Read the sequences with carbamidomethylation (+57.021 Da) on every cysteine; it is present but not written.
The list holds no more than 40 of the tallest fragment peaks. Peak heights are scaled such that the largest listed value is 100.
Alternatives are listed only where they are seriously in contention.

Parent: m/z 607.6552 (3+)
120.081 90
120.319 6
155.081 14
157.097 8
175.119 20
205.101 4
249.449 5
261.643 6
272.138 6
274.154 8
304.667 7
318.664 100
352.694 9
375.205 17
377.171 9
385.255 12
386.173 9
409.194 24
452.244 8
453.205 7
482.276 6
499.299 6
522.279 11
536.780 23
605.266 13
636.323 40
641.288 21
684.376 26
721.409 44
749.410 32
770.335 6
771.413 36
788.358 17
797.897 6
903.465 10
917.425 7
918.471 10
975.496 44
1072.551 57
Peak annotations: 120.081 -> imm(F) | 155.081 -> PG internal | 175.119 -> y1 | 205.101 -> b3^2 | 261.643 -> b4^2 | 272.138 -> b2 | 318.664 -> b5^2 | 375.205 -> b6^2 | 385.255 -> y3 | 409.194 -> b3 | 452.244 -> b8^2 | 482.276 -> y4-NH3 | 499.299 -> y4 | 522.279 -> b4 | 536.780 -> y10^2 | 636.323 -> b5 | 684.376 -> y6 | 721.409 -> a6 | 749.410 -> b6 | 771.413 -> y7 | 918.471 -> y8 | 975.496 -> y9 | 1072.551 -> y10
Interpretation: RDHINLPGFSGQNPLR 99%
Modifications: none
Chemical formula: C79H125N27O23
Monoisotopic mass: 1819.9442 Da
Mass error: -0.2 ppm
Explained intensity: 81%
Protein match: Purine nucleoside phosphorylase (PNP, P00491)
Measured neutral mass: 1819.944 Da
Specificity: one end was not made by the enzyme
Residues whose order the peaks leave open: R1-D2, G11-Q12, P14-L15

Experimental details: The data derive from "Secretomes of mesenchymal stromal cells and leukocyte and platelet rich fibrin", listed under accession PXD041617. Sample origin: Homo sapiens. The sample: material: L-PRF conditioned medium; extract: conditioned medium, 3 kDa ultrafiltration. Proteins were digested with trypsin. Instrument: LTQ Orbitrap Elite; fragmentation: HCD.